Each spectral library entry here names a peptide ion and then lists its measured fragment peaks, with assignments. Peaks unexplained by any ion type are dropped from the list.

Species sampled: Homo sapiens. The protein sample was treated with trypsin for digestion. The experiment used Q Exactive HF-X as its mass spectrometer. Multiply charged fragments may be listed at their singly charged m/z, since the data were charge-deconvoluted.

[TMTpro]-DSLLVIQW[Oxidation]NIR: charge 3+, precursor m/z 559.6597
1. 112.09(2) "imm R-NH3"
2. 158.09(3) "y1-NH3"
3. 175.12(21) "y1"
4. 185.16(11) "int. LV-CO"
5. 200.14(4) "int. NI-CO"
6. 213.16(5) "int. LV"
7. 228.13(2) "int. NI"
8. 242.15(8) "int. IQ"
9. 271.18(2) "y2-NH3"
10. 288.20(7) "y2"
11. 305.21(2) "tag ion"
12. 317.12(2) "int. W[Oxidation]N"
13. 331.14(2) "int. QW[Oxidation]"
14. 385.22(7) "y3-NH3"
15. 402.25(8) "y3"
16. 420.24(16) "b1"
17. 430.21(1) "int. W[Oxidation]NI"
18. 445.18(1) "int. QW[Oxidation]N"
19. 479.28(4) "a2"
20. 489.26(6) "b2-H2O"
21. 507.27(41) "b2"
22. 586.31(86) "y4-H2O"
23. 592.36(24) "a3"
24. 602.35(8) "b3-H2O"
25. 604.32(22) "y4"
26. 620.36(100) "b3"
27. 705.45(11) "a4"
28. 715.35(9) "y5-NH3"
29. 732.38(34) "y5"
30. 733.44(97) "b4"
31. 804.52(4) "a5"
32. 828.44(2) "y6-NH3"
33. 832.51(34) "b5"
34. 845.46(40) "y6"
35. 927.51(2) "y7-NH3"
36. 944.53(19) "y7"
37. 945.60(1) "b6"
38. 1057.61(3) "y8"
Chance of being right: 90%

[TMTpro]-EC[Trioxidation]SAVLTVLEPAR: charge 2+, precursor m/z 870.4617
1. 112.09(2) "imm R-NH3"
2. 141.10(2) "int. PA-CO"
3. 158.09(3) "y1-NH3"
4. 169.10(4) "int. PA"
5. 175.12(29) "y1"
6. 201.12(2) "int. TV"
7. 229.13(4) "y2-NH3"
8. 246.16(2) "y2"
9. 296.20(4) "int. VLT-H2O"
10. 305.21(16) "tag ion"
11. 314.21(2) "int. VLT"
12. 325.20(3) "y3-H2O"
13. 326.18(28) "y3-NH3"
14. 343.21(79) "y3"
15. 406.26(12) "a1"
16. 434.26(100) "b1"
17. 454.24(4) "y4-H2O"
18. 472.25(19) "y4"
19. 585.25(18) "b2"
20. 585.34(28) "y5"
21. 644.29(5) "a3"
22. 654.27(34) "b3-H2O"
23. 672.28(14) "b3"
24. 684.40(20) "y6"
25. 725.31(34) "b4-H2O"
26. 743.32(3) "b4"
27. 767.44(2) "y7-H2O"
28. 785.45(43) "y7"
29. 842.39(5) "b5"
30. 880.53(4) "y8-H2O"
31. 898.54(83) "y8"
32. 997.61(41) "y9"
33. 1068.64(54) "y10"
34. 1137.66(6) "y11-H2O"
35. 1155.67(76) "y11"
Chance of being right: 90%

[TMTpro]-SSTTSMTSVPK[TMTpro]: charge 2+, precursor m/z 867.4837
1. 305.21(16) "tag ion"
2. 392.25(14) "b1"
3. 451.32(12) "y1"
4. 479.28(5) "b2"
5. 548.37(100) "y2"
6. 552.34(3) "a3"
7. 580.33(8) "b3"
8. 647.44(6) "y3"
9. 653.38(2) "a4"
10. 681.37(6) "b4"
11. 734.47(5) "y4"
12. 740.41(2) "a5"
13. 750.40(5) "b5-H2O"
14. 768.41(13) "b5"
15. 871.45(4) "a6"
16. 899.45(13) "b6"
17. 966.56(2) "y6"
18. 1053.59(2) "y7"
19. 1059.53(3) "a8"
20. 1069.52(20) "b8-H2O"
21. 1087.53(23) "b8"
Chance of being right: 99%